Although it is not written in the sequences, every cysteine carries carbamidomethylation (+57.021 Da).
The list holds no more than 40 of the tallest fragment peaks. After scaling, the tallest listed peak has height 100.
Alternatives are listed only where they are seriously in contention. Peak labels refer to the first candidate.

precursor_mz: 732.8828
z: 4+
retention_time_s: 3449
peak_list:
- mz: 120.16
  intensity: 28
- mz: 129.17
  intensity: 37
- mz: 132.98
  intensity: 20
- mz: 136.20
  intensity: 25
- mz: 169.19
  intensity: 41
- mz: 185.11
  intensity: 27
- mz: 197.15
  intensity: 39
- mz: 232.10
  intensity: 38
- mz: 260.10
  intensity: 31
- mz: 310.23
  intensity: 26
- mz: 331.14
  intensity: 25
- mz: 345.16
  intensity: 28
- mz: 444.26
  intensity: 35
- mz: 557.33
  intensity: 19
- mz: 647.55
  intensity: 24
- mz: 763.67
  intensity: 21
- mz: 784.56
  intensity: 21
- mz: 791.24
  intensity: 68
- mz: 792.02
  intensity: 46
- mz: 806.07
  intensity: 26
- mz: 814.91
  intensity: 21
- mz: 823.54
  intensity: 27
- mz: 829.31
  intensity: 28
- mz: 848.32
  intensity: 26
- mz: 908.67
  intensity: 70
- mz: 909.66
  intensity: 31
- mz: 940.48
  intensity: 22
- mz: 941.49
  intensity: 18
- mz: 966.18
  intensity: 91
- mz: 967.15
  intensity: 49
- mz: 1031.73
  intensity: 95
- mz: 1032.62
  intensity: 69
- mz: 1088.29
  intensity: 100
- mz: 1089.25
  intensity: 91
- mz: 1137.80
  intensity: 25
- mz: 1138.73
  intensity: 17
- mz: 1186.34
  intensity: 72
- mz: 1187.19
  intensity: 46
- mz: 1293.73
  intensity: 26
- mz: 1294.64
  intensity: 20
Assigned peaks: y(19) 2+ (1088.29) | y(18) 2+ (1031.73) | y(17) 2+ (966.18) | y(21) 2+ (1186.34) | y(16) 2+ (908.67) | y(21) 3+ (791.24) | y(1)-H2O (129.17) | b(4) (444.26) | imm F (120.16) | b(3) (345.16) | b(2) (185.11) | y(14) 2+ (823.54) | y(11) (1293.73) | imm Y (136.20) | y(20) 2+ (1137.80) | y(11) 2+ (647.55) | y(8) (940.48) | y(14)-NH3 2+ or y(14)-H2O 2+ (814.91) | y(11) isotope (1294.64) | b(5) (557.33)
Possible peptides:
  IACVLPVLMDGIQSHPQKPFYTVGEK with an M+1 precursor 0.85
Chemical formula: C133H211N33O37S2 | Calculated mass: 2926.5085 Da | Cleavages seen: 12 of 25 | Protein: Complement component C7 (C7, P10643) | Residues: 629-654 | Taxon: Homo sapiens | Neutral mass: 2927.502 Da (M+1 peak)

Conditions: This one is from Homo sapiens. Sample conditions: material: cerebrospinal fluid; clinical group: non-pregnant. Proteins were proteolysed with trypsin. Instrument: Orbitrap Fusion Lumos (fragmentation by HCD). The fragment scans are low resolution (about ±0.5 m/z).